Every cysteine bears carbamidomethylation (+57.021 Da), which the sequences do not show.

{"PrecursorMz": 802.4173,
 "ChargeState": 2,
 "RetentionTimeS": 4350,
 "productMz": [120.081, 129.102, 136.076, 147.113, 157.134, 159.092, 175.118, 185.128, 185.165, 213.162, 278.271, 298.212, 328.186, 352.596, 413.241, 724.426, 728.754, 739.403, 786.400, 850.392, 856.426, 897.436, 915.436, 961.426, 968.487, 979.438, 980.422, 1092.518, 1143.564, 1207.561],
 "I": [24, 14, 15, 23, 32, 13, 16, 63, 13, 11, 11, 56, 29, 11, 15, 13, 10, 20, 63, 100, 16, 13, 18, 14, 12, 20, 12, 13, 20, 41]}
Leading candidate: AILVDLEP(ox)GTMDSVK
How sure: 50%
Other possibilities: AILVDLEPGTM(ox)DSVK (prob. 45%)
Annotation (first sequence):
  147.113 y(1)+ +K
  850.392 y(8)+
  979.438 y(9)+ +E
  1092.518 y(10)+ +L
  1207.561 y(11)+ +D
  185.128 b(2)+ +AI
  298.212 b(3)+ +L
  129.102 y(1)-H2O+
  961.426 y(9)-H2O+
  157.134 a(2)+
  328.186 int LVD

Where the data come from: Digestion: trypsin. Note that the instrument was Q Exactive HF.